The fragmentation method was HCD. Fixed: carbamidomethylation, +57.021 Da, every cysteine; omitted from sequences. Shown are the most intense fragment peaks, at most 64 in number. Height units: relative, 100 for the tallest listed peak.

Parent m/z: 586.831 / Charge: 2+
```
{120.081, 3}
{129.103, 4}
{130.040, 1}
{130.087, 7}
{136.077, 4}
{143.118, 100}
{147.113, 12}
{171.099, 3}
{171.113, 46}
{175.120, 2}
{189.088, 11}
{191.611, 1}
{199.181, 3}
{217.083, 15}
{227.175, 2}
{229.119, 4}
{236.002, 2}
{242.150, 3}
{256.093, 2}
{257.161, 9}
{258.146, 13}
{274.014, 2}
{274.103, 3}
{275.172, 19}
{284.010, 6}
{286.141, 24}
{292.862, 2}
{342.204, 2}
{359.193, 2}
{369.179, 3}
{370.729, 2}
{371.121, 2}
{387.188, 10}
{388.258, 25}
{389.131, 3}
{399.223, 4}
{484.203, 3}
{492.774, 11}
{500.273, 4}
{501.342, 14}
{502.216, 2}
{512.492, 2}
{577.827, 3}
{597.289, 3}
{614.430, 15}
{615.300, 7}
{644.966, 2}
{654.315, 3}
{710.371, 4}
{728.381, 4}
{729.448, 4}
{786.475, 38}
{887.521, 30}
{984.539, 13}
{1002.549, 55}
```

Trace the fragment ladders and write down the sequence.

Charge 2+ and m/z 586.831 put the neutral mass of the precursor at 1171.647 Da.

y ladder, starting at 19.018 for water plus a proton, read from the C-terminus:
y1 147.113: +128.095 = K
y2 275.172: +128.059 = Q
y3 388.258: +113.086 = L/I
y4 501.342: +113.084 = L/I
y5 614.430: +113.088 = L/I
y6 729.448: +115.018 = D
y7 786.475: +57.027 = G
y8 887.521: +101.046 = T
y9 1002.549: +115.028 = D
Last y ion to MH+: 170.11 = a gap (could be A + V, or G + L/I, in either order)

b series, read from the N-terminus, beginning at a proton (1.007):
b2 171.113: +170.106 = a gap (could be A + V, or G + L/I, in either order)
b3 286.141: +115.028 = D
b4 387.188: +101.047 = T

The steps fix <gap 170.106>DTGDLLLQK, where a mass stands for residues that they leave open. Leu and Ile weigh the same, so both are written L.

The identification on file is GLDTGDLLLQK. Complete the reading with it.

- GL: calculated 170.106, observed 170.106
Its calculated mass is 1171.645 Da, and the precursor gives 1171.647.

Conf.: 99%
Peak identities: y1-H2O = 129.103, y1-NH3 = 130.087, a2 = 143.118, y1 = 147.113, b2 = 171.113, internal DT-CO = 189.088, internal LL-CO = 199.181, internal DT = 217.083, internal LL = 227.175, internal LD = 229.119, internal LQ = 242.150, internal DTG-H2O = 256.093, y2-H2O = 257.161, a3 = 258.146, internal DTG = 274.103, y2 = 275.172, b3 = 286.141, internal DLL = 342.204, a4 = 359.193, b4-H2O = 369.179, b4 = 387.188, y3 = 388.258, internal DTGD = 389.131, internal GDLL = 399.223, y9-H2O²⁺ = 492.774, y4 = 501.342, parent-H2O²⁺ = 577.827, y5 = 614.430, b7-H2O = 654.315, y6 = 729.448, y7 = 786.475, y8 = 887.521, y9-H2O = 984.539, y9 = 1002.549